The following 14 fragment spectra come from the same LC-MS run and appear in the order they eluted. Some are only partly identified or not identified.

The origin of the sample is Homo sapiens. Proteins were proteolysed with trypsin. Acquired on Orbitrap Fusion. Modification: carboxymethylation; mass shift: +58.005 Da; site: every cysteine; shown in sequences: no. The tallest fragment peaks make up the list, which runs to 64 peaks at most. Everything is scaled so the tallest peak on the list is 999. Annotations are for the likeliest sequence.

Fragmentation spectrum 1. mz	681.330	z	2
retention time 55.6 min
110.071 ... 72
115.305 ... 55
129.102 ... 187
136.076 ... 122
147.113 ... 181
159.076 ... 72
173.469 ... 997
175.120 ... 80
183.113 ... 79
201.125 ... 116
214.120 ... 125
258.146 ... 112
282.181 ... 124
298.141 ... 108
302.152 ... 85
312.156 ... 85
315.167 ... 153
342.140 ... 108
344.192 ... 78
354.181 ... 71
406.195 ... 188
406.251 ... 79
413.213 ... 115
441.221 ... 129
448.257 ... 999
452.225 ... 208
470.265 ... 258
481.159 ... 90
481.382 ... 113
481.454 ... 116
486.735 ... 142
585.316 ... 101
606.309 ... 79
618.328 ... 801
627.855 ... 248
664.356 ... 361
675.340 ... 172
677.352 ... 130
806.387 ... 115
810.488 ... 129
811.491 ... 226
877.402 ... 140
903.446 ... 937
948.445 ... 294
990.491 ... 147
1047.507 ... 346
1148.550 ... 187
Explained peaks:
ion	m/z
y1	147.113
y4	406.195
y6	606.309
y7	677.352
y8	806.387
y9	903.446
y9++	452.225
y10	990.491
y11	1047.507
y12	1148.550
b3	214.120
b4	315.167
y1-H2O	129.102
y10-H2O++	486.735
b5-H2O	354.181
GVT internal	258.146
PEA internal	298.141
Potential peptides:
1. GGVTGSPEASISGS(fo)K (45%)
2. GGVTGSPEASIS(fo)GSK (40%)
Too few site-determining ions to place the modification firmly.
Taxon: Homo sapiens

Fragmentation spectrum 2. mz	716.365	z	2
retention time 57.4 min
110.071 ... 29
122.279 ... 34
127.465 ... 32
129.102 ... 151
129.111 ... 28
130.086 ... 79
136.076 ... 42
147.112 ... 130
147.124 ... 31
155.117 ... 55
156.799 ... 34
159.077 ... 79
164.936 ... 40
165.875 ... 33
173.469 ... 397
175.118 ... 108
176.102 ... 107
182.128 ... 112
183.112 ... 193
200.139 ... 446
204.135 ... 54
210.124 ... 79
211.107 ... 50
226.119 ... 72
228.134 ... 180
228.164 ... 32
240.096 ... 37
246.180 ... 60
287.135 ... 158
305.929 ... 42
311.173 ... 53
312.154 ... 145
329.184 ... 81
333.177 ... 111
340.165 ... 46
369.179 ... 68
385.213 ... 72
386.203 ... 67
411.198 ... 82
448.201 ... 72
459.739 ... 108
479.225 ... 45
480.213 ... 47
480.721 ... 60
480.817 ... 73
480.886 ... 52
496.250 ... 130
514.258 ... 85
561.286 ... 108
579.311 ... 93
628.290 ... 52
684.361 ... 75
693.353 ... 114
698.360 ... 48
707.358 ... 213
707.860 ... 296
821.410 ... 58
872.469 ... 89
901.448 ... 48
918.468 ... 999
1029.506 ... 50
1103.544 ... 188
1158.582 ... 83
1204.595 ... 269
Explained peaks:
ion	m/z
y1	147.112
y2	246.180
y5	579.311
y6	693.353
y7	821.410
y8	918.468
y8++	459.739
y10	1103.544
y11	1204.595
b2	228.134
b3	329.184
b4	386.203
b5	514.258
y1-H2O	129.102
y1-NH3	130.086
y8-NH3	901.448
y9-NH3	1029.506
b2-H2O	210.124
b2-NH3	211.107
b3-H2O	311.173
b3-NH3	312.154
b4-NH3	369.179
b5-H2O	496.250
a2	200.139
precursor-H2O++	707.358
precursor-NH3++	707.860
TG internal	159.077
QP internal	226.119
TGQ internal	287.135
GQPQ internal	411.198
Potential peptides:
1. QVTGQPQNAS(fo)FVK (85%)
Taxon: Homo sapiens

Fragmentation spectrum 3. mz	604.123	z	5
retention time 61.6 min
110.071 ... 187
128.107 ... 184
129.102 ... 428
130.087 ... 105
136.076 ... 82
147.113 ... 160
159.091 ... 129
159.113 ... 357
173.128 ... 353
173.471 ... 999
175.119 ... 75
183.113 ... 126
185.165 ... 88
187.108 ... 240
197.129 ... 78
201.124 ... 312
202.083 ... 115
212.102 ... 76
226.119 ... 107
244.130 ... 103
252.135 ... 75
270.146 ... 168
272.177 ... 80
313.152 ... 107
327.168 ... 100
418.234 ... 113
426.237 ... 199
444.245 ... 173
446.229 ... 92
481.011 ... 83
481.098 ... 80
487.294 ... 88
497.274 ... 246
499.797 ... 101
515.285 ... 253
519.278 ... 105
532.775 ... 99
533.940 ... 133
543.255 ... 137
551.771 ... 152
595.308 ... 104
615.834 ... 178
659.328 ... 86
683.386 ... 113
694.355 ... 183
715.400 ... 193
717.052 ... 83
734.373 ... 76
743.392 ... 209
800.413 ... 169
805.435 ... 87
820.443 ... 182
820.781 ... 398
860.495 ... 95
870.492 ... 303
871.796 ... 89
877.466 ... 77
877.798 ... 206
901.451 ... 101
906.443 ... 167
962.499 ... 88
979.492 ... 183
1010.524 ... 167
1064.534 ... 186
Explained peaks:
ion	m/z
y1	147.113
y4	418.234
y5	519.278
y7	715.400
y10	1064.534
y10++	532.775
y15++	800.413
y15+++	533.940
y19++	1010.524
y23+++	820.443
y25+++	877.466
b2	201.124
b5	444.245
y1-H2O	129.102
y1-NH3	130.087
b2-H2O	183.113
b3-H2O	270.146
b5-H2O	426.237
a2	173.128
SVG-H2O internal	226.119
SVG internal	244.130
NPT internal	313.152
Imm-H	110.071
y23+++ isotope	820.781
y25+++ isotope	877.798
Potential peptides:
1. VTSVGNPTIKPHSVPSHTLPS(fo)HPVTPSSK (30%)

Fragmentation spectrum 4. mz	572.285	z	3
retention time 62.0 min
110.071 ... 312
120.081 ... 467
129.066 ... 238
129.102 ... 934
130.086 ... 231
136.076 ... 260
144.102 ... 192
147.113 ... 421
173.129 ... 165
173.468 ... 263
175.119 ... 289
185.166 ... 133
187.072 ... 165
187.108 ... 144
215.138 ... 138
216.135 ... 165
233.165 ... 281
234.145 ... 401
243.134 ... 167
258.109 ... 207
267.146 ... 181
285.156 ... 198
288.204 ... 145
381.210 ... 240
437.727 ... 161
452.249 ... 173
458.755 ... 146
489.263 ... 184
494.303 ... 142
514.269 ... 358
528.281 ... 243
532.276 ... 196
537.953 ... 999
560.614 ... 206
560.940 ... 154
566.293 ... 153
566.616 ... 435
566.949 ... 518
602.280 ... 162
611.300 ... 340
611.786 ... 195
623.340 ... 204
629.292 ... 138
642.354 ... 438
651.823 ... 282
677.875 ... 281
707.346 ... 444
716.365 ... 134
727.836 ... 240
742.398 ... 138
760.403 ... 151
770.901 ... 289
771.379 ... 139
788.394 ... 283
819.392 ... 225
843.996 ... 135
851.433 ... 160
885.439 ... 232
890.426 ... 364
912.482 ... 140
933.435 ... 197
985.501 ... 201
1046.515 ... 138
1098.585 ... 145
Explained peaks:
ion	m/z
y1	147.113
y2	234.145
y3	381.210
y4	494.303
y5	623.340
y6	760.403
y7++	437.727
y11++	651.823
b2	285.156
y1-NH3	130.086
y2-H2O	216.135
y6-H2O	742.398
y12-NH3++	707.346
y13-NH3++	771.379
b2-H2O	267.146
b5-NH3	566.293
b10-H2O++	602.280
a1	129.102
precursor-NH3+++	566.616
Imm-H	110.071
Imm-F	120.081
precursor-NH3+++ isotope	566.949
Potential peptides:
1. (fo)-KQQGLEENHELFSK (50%)
2. K(fo)QQGLEENHELFSK (35%)
Too few site-determining ions to place the modification firmly.
Taxon: Homo sapiens

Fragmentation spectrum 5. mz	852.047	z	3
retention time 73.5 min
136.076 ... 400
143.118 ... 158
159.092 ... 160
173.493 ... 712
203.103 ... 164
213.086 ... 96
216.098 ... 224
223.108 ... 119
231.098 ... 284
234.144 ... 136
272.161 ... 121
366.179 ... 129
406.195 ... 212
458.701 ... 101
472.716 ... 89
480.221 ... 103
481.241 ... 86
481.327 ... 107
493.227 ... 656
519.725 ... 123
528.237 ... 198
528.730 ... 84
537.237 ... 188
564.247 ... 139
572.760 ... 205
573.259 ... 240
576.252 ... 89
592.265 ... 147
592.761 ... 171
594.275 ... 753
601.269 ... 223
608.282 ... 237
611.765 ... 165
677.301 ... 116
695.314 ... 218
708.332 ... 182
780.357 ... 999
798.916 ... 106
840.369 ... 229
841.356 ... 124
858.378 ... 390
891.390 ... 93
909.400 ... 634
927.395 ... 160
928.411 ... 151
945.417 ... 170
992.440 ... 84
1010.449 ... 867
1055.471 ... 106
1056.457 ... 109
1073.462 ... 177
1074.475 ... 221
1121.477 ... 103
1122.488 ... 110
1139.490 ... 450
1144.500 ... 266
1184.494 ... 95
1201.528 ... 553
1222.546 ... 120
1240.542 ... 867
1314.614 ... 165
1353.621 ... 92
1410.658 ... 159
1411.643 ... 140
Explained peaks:
ion	m/z
y2	234.144
y4	406.195
y5	493.227
y6	594.275
y7	780.357
y8	909.400
y9	1010.449
y10	1139.490
y11	1240.542
y12	1353.621
y13	1410.658
b3	366.179
b4	480.221
b5	608.282
b6	695.314
b7	858.378
b8	945.417
b9	1073.462
b9++	537.237
b10	1144.500
b10++	572.760
b11	1201.528
b11++	601.269
b12	1314.614
b13++	708.332
y8-H2O	891.390
y9-H2O	992.440
y10-H2O	1121.477
y11-H2O++	611.765
b7-H2O	840.369
b7-NH3	841.356
b8-H2O	927.395
b9-H2O++	528.237
b9-NH3++	528.730
b10-NH3++	564.247
b11-NH3	1184.494
b11-H2O++	592.265
b11-NH3++	592.761
TE-CO internal	203.103
TE-H2O internal	213.086
QS internal	216.098
TE internal	231.098
GIT internal	272.161
Imm-Y	136.076
Imm-W	159.092
b10++ isotope	573.259
b9 isotope	1074.475
y10-H2O isotope	1122.488
Potential peptides:
1. VEHNQSYSQAGITETEWTSGS(fo)SK (75%)
2. VEHNQSYSQAGITETEWTSGSS(fo)K (10%)
Too few site-determining ions to place the modification firmly.
Taxon: Homo sapiens

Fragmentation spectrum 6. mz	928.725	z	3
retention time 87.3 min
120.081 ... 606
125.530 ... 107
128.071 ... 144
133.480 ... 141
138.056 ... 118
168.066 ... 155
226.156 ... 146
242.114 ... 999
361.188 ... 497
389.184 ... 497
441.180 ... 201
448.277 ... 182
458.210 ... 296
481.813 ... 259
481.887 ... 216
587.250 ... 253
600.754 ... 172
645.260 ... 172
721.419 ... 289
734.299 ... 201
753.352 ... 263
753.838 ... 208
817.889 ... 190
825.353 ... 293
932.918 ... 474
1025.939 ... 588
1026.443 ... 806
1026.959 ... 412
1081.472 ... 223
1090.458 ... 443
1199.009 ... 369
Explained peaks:
ion	m/z
y4	448.277
y7	721.419
y14++	753.352
y17++	932.918
y19++	1025.939
y20++	1090.458
b1	128.071
b2	242.114
b3	389.184
b6	734.299
y20-H2O++	1081.472
b4-H2O	458.210
b5-H2O	587.250
a3	361.188
Imm-F	120.081
y19++ isotope	1026.443
Potential peptides:
1. (fo)-VNFSEEGETEEDDQDSSHSSVTTVK (40%)

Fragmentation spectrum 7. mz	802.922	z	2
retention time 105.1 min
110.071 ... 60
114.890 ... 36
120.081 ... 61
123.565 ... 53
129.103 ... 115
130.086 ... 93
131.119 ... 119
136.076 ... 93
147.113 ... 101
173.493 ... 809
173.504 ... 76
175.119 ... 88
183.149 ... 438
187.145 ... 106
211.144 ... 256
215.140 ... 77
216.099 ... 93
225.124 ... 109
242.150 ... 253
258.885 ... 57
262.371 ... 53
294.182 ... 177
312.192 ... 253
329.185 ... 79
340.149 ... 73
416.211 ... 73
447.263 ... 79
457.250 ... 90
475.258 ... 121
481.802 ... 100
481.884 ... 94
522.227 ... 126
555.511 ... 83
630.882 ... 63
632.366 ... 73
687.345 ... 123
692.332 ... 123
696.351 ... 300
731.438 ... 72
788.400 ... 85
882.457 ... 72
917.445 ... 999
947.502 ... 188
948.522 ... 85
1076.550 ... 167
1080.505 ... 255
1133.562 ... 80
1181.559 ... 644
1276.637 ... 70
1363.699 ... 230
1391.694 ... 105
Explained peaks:
ion	m/z
y1	147.113
y6	632.366
y7	731.438
y9	947.502
y10	1076.550
y13	1363.699
b2	242.150
b3	329.185
b4	416.211
y1-H2O	129.103
y1-NH3	130.086
b2-NH3	225.124
Potential peptides:
1. LQSSLESEVSVLAS(fo)K (45%)
2. LQSSLESEVS(fo)VLASK (45%)
Too few site-determining ions to place the modification firmly.
Taxon: Homo sapiens

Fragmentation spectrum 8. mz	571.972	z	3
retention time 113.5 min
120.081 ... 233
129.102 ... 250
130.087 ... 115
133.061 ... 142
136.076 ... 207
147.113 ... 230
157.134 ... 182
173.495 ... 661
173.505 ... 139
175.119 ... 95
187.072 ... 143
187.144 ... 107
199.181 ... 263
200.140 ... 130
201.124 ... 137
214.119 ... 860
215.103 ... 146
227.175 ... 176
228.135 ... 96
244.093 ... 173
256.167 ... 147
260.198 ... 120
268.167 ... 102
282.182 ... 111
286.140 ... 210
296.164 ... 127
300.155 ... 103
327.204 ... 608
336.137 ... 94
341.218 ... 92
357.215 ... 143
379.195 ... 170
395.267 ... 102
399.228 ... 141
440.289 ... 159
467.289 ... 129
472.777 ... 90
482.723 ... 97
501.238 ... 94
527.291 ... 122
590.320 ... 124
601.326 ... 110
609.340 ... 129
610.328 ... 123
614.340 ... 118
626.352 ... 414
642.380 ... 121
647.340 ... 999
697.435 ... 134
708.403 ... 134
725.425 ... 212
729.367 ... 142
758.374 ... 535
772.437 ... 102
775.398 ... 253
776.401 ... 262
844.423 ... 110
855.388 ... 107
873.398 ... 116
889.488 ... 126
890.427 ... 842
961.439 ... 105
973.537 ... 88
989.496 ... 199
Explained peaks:
ion	m/z
y1	147.113
y2	260.198
y5	590.320
y6	647.340
y7	775.398
y8	890.427
y9	989.496
b2	214.119
b3	327.204
b4	440.289
b6	626.352
b7	725.425
y1-H2O	129.102
y1-NH3	130.087
y3-NH3	357.215
y7-NH3	758.374
y7-H2O++	379.195
y8-NH3	873.398
b7-NH3	708.403
GE internal	187.072
II-CO internal	199.181
NI-CO internal	200.140
VD internal	215.103
II internal	227.175
NI internal	228.135
DQ internal	244.093
GEV internal	286.140
IGE internal	300.155
NII internal	341.218
IGEV internal	399.228
Potential peptides:
1. VNIIGEVVDQGS(fo)TNLK (65%)
2. VNIIGEVVDQGST(fo)NLK (25%)
Too few site-determining ions to place the modification firmly.
Taxon: Homo sapiens

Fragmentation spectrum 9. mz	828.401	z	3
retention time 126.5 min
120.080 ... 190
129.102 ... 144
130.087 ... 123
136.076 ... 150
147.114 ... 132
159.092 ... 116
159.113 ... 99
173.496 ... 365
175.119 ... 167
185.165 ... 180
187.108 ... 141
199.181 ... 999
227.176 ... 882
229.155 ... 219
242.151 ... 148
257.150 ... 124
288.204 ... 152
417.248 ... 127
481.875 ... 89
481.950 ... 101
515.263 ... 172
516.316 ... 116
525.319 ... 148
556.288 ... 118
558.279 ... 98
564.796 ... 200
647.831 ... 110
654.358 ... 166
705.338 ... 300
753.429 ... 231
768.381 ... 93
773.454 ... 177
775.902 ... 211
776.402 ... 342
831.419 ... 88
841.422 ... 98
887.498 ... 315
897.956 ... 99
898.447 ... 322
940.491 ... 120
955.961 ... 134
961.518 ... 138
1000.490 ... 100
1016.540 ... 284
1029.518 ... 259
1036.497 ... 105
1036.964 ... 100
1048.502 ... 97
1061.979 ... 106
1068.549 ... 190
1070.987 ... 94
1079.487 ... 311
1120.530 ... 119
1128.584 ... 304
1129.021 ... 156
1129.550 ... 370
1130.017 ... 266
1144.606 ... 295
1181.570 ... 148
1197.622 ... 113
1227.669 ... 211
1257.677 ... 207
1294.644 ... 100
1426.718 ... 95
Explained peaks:
ion	m/z
y1	147.114
y4	525.319
y5	654.358
y6	753.429
y8	1068.549
y14++	897.956
y17++	1079.487
y18++	1129.021
b2	227.176
y1-H2O	129.102
y1-NH3	130.087
y12-NH3++	768.381
y17-NH3++	1070.987
b5-H2O	556.288
a2	199.181
Imm-W	159.092
Potential peptides:
1. ILVSCN(deam)NQQDLQEWVEHLQK (25%)
2. ILVSCNNQ(deam)QDLQEWVEHLQK (15%)
3. ILVSCNNQQDLQ(deam)EWVEHLQK (15%)
4. ILVSCNNQQ(deam)DLQEWVEHLQK (15%)
Too few site-determining ions to place the modification firmly.

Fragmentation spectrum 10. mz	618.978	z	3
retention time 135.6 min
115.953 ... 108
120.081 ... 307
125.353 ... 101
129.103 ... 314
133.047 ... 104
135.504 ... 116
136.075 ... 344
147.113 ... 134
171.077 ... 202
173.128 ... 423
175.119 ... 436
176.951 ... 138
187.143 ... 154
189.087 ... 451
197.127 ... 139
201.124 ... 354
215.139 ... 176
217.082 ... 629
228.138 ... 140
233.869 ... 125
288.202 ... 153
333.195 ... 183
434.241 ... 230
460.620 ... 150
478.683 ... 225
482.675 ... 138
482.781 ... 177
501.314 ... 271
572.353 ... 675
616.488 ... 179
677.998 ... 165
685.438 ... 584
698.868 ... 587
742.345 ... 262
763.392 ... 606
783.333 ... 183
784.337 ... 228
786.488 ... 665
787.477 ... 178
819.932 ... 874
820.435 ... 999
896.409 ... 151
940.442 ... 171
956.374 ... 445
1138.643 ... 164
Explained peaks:
ion	m/z
y1	175.119
y2	288.202
y4	501.314
y5	572.353
y6	685.438
y7	786.488
y13++	763.392
y14++	819.932
b2	217.082
b8	956.374
a2	189.087
VT-CO internal	173.128
IT-CO internal	187.143
IT-H2O internal	197.127
VT internal	201.124
IT internal	215.139
y14++ isotope	820.435
Potential peptides:
1. SELECVTNITLANVIR with a sodium ion in place of a proton (+21.982 Da) (unlocalised) (90%)
Taxon: Homo sapiens

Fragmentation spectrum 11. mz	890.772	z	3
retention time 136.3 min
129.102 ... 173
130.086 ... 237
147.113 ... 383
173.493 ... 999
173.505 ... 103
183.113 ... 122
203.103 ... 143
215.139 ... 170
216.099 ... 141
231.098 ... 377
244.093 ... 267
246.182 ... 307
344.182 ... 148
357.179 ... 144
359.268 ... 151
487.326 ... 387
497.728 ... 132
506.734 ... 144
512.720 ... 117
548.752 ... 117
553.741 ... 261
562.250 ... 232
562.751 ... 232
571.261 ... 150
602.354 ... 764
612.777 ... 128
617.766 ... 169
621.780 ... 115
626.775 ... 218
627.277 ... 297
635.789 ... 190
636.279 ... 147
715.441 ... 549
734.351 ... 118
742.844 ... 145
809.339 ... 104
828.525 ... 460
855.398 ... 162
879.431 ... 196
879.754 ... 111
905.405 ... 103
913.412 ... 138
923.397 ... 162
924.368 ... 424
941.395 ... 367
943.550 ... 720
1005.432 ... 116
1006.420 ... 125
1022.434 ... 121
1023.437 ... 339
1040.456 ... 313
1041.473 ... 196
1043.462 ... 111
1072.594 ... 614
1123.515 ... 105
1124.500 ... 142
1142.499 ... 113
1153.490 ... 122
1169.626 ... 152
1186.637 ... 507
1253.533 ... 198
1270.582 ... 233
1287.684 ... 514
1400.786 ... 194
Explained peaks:
ion	m/z
y1	147.113
y2	246.182
y3	359.268
y4	487.326
y5	602.354
y6	715.441
y7	828.525
y8	943.550
y9	1072.594
y10	1186.637
y11	1287.684
b8	941.395
b9	1040.456
b10++	571.261
b13++	742.844
y1-H2O	129.102
y1-NH3	130.086
b7-NH3	809.339
b8-NH3	924.368
b9-NH3	1023.437
b10-H2O++	562.250
b11-NH3	1253.533
b11-H2O++	626.775
TE-CO internal	203.103
LT internal	215.139
TN internal	216.099
TE internal	231.098
NE internal	244.093
TEL internal	344.182
LDQ internal	357.179
b10-H2O++ isotope	562.751
b11-H2O++ isotope	627.277
Potential peptides:
1. QEDKDD(-h2o)LDVTELTNEDLLDQLVK (25%)
2. QED(-h2o)KDDLDVTELTNEDLLDQLVK (25%)
3. QEDKD(-h2o)DLDVTELTNEDLLDQLVK (25%)
4. QE(-h2o)DKDDLDVTELTNEDLLDQLVK (10%)
Too few site-determining ions to place the modification firmly.
Taxon: Homo sapiens

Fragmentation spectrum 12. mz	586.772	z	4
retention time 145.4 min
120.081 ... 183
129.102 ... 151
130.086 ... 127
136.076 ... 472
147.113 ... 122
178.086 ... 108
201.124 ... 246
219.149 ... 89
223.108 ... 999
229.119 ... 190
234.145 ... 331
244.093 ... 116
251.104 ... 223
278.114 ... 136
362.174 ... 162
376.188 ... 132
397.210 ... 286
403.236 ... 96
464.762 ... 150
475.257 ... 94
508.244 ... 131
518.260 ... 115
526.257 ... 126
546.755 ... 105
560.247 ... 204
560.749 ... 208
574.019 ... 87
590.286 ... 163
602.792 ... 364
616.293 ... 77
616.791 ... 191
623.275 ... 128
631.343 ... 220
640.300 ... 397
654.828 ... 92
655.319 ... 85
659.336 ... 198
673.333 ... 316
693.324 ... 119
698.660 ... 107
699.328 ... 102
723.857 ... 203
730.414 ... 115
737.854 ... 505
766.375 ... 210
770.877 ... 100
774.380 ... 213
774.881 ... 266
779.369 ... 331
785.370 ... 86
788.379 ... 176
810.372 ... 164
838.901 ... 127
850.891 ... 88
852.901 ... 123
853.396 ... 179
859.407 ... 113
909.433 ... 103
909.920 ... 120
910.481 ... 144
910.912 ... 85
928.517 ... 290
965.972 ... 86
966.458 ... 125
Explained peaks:
ion	m/z
y1	147.113
y2	234.145
y3	397.210
y4	526.257
y5	640.300
y14++	859.407
y16++	965.972
b2	251.104
y1-H2O	129.102
y1-NH3	130.086
y4-H2O	508.244
y5-NH3	623.275
y14-NH3++	850.891
a2	223.108
Imm-Y	136.076
Potential peptides:
1. SYYNVVLQNILETENEYSK and a calcium ion in place of two protons (+37.947 Da), position not fixed by the fragments (40%)

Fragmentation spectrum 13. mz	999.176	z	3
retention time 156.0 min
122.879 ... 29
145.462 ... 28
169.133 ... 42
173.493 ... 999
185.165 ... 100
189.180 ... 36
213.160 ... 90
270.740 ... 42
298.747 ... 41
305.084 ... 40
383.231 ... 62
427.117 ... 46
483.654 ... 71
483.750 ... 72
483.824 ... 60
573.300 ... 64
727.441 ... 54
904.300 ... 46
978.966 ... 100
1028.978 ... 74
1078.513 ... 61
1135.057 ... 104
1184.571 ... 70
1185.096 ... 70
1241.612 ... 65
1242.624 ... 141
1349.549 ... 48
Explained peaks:
ion	m/z
y19++	1028.978
y20++	1078.513
y21++	1135.057
y23++	1241.612
b2	213.160
b7	727.441
b4-H2O	383.231
a2	185.165
Potential peptides:
1. VLSTLNVLVTPELLETGVECTASNDLGK with a sodium ion in place of a proton (+21.982 Da) (unlocalised) (40%)

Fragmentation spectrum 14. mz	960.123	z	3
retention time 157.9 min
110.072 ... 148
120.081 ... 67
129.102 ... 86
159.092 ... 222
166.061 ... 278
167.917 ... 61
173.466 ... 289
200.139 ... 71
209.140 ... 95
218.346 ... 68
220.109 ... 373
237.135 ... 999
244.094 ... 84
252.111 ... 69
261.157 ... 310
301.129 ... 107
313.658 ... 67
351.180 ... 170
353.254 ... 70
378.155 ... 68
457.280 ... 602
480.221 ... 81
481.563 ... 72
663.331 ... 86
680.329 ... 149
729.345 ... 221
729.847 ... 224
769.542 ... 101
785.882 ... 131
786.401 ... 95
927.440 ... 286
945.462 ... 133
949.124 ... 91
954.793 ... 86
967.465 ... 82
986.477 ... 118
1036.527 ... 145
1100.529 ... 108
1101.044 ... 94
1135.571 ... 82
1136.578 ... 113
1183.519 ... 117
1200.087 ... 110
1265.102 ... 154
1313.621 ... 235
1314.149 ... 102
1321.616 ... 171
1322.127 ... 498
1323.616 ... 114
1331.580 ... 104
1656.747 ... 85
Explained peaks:
ion	m/z
y2	261.157
y4	457.280
y9	945.462
y21++	1200.087
y23++	1321.616
b2	237.135
b3	351.180
b4	480.221
b6	680.329
b12++	729.345
b13++	785.882
b16++	967.465
y1-H2O	129.102
y9-H2O	927.440
a2	209.140
NE internal	244.094
HN internal	252.111
WN internal	301.129
Imm-H	110.072
Imm-F	120.081
Imm-W	159.092
b12++ isotope	729.847
y23++ isotope	1322.127
Potential peptides:
1. VHNESILDQVWNIFSEASNSEPVNK with a sodium ion in place of a proton (+21.982 Da) (unlocalised) (40%)